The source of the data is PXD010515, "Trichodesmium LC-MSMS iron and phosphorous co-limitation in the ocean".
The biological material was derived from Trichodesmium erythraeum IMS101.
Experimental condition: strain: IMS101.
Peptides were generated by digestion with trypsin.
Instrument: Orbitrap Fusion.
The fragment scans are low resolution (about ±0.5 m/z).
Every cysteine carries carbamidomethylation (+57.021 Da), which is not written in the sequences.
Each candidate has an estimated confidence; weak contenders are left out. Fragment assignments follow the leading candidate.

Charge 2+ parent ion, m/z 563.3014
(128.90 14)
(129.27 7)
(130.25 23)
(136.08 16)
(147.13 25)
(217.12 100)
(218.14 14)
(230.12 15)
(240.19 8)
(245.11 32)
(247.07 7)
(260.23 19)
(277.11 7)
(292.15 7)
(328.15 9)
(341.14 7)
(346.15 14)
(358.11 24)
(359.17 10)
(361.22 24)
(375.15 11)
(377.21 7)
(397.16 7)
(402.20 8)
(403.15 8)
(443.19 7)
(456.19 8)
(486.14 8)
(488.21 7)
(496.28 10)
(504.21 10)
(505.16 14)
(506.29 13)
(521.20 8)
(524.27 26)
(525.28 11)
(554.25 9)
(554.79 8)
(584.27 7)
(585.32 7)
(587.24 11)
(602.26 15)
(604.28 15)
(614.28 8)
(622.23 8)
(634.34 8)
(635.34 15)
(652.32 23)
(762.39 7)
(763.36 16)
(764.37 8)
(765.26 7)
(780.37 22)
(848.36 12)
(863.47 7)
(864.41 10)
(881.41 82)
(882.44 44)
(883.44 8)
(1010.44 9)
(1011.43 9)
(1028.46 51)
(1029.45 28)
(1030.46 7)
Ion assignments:
y1 +K: 147.13
y2 +L: 260.23
y3 +T: 361.22
y4 +Y: 524.27
y5 +Q: 652.32
y6 +Q: 780.37
y7 +T: 881.41
y8 +F: 1028.46
b2 +PF: 245.11
b3 +T: 346.15
b5 +QQ: 602.26
y5-H2O: 634.34
y5-NH3: 635.34
y6-H2O: 762.39
y6-NH3: 763.36
y7-H2O: 863.47
y7-NH3: 864.41
b3-H2O: 328.15
b4-H2O: 456.19
b5-H2O: 584.27
b7-H2O: 848.36
a2: 217.12
prec-H2O++: 554.25
Imm-Y: 136.08
y4 isotope: 525.28
y6-NH3 isotope: 764.37
y7 isotope: 882.44
y8 isotope: 1029.45
Peptide: PFTQQYTLK - 99%
Mods: none | Molecular formula: C53H80N12O15 | Monoisotopic mass: 1124.5866 Da | Mass error: +1.5 ppm | Explained intensity: 65% | Protein match: Adenosylhomocysteinase (ahcY, Q111K6) | Location: 324-332 | Protein's organism: Trichodesmium erythraeum | Order taken from the database: none